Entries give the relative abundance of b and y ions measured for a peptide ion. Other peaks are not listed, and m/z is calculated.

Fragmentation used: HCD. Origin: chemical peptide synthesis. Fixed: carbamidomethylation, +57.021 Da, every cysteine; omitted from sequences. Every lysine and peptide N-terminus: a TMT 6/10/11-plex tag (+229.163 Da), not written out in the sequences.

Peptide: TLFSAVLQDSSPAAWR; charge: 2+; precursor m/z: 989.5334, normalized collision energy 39
175.119 480 y1
331.218 949 b1
361.198 110 y2
432.235 90 y3
444.302 719 b2
503.272 30 y4
591.370 430 b3
600.325 230 y5
678.402 390 b4
687.357 90 y6
749.440 500 b5
774.389 999 y7
848.508 480 b6
889.416 110 y8
961.592 190 b7
1017.475 130 y9
1089.651 50 b8
1130.559 190 y10
1204.677 120 b9
1229.627 110 y11
1291.710 30 b10
1300.664 110 y12
1378.742 40 b11
1387.696 170 y13
1534.765 130 y14
1546.831 10 b13
1647.849 70 y15

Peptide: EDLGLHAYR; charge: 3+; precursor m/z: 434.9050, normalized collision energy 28
175.119 80 y1
273.643 999 y4^2
330.185 110 y5^2
338.182 180 y2
358.696 130 y6^2
409.219 739 y3
415.238 709 y7^2
447.748 180 b6^2
474.240 879 b2
483.266 40 b7^2
546.278 669 y4
587.324 90 b3
644.345 779 b4
659.362 60 y5
716.384 80 y6
757.429 589 b5

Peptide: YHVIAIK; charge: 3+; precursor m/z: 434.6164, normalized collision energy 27
245.184 30 y2^2
265.650 320 b2^2
315.184 569 b3^2
337.244 20 y4^2
371.726 270 b4^2
376.276 440 y1
393.234 60 b1
407.245 270 b5^2
489.360 470 y2
530.292 919 b2
560.397 999 y3
629.361 440 b3
673.481 310 y4
742.445 20 b4
813.482 30 b5

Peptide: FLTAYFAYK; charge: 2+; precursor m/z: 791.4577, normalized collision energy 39
376.276 779 y1
377.239 999 b1
490.323 669 b2
539.339 649 y2
591.370 539 b3
610.376 509 y3
662.407 619 b4
757.445 440 y4
825.471 619 b5
920.508 380 y5
972.539 380 b6
991.545 270 y6
1043.576 340 b7
1092.593 300 y7
1205.677 220 y8